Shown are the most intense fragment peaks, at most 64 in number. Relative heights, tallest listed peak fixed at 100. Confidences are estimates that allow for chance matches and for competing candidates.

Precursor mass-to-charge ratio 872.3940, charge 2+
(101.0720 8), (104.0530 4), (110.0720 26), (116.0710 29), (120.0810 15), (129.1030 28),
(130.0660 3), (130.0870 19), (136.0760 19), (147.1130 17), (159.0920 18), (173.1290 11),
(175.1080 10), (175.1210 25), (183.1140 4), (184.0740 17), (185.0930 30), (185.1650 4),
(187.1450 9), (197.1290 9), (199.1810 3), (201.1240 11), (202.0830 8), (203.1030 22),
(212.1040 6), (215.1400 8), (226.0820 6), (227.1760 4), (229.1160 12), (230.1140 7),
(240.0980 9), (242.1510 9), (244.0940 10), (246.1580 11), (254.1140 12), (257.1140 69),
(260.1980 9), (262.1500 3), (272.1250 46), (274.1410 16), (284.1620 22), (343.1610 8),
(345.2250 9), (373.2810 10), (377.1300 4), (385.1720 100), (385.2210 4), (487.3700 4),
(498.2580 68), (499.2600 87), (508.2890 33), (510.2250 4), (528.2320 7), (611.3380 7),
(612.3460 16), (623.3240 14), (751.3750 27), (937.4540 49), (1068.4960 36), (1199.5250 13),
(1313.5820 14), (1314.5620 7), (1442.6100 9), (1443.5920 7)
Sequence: TTVENMMWQDYVAR
Probability: 0.99
Not ruled out: none found
Modifications: none
Matched intensity: 33%
Backbone bonds with an ion: 11 of 13
From protein: Meiotically up-regulated 72 protein (NCU09079, V5IPY0)
Observed mass: 1742.773 Da
Fragment matches: 937.45 (y7), 1068.50 (y8), 508.29 (y4), 185.09 (b2-H2O), 751.38 (y6), 175.12 (y1), 284.16 (b3-H2O), 203.10 (b2), 136.08 (imm. Y), 159.09 (imm. W), 1313.58 (y10), 1199.53 (y9), 246.16 (y2), 175.11 (a2), 1442.61 (y11), 345.23 (y3), 343.16 (internal VEN), 101.07 (imm. Q), 528.23 (b5-NH3), 104.05 (imm. M), 377.13 (internal NMM)

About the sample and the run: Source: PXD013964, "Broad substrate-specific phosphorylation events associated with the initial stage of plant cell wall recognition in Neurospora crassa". The sample was taken from Neurospora crassa. Sample details: strain: FGSC 2489; genotype: wild type; medium: Vogel's salts, pre-grown on 2% sucrose; treatment: D-xylose; dose: 2 mM; time: 2 minute. Digestion was done with trypsin. The mass spectrometer used for acquisition was Q Exactive.